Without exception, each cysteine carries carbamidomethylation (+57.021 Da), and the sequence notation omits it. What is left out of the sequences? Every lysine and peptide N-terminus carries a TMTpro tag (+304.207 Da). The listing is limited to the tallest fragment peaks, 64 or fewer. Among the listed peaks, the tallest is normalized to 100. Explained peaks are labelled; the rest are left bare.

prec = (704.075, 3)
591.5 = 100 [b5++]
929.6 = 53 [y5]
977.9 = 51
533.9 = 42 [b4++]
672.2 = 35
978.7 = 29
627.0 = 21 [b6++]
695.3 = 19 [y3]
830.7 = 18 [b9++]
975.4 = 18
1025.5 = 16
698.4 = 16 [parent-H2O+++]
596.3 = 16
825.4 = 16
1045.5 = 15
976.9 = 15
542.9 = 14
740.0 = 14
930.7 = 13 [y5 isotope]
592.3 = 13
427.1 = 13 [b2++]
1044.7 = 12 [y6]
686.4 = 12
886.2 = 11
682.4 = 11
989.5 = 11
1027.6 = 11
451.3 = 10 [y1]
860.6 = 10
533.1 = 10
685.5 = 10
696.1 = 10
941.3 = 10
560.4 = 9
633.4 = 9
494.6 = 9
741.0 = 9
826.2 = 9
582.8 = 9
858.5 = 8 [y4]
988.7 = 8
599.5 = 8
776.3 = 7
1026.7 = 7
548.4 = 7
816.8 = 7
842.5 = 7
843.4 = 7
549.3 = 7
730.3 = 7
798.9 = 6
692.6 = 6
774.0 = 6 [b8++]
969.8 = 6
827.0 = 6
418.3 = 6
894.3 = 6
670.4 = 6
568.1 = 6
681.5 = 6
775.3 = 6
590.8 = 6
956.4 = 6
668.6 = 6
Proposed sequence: KDVDN(deam)AYMIK
Probability correct: 98%
Precursor neutral mass: 2109.203 Da

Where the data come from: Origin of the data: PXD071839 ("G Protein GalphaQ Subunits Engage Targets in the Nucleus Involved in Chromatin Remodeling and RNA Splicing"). The material is from Homo sapiens. Proximity labeling screen to identify signaling partners of the G protein alpha subunit Galphaq in HEK293A cells using TurboID fused to wild-type or constitutively active (Q209L) Galphaq, with a plasma membrane-targeted TurboID-CaaX as a non-specific control, each in triplicate. Biotinylated proteins were captured by streptavidin and quantified by TMT10plex multiplexed LC-MS/MS. The sample: strain: HEK293A; material: cells; extract: streptavidin pulldown of biotinylated proteins; multiplexed conditions: Galphaq(Q209L)-TurboID, Galphaq(wild type)-TurboID, TurboID-CaaX control. Enzymatic digestion was performed using trypsin. Instrument and fragmentation method: Orbitrap Fusion, CID. The fragment scans are low resolution (about ±0.5 m/z).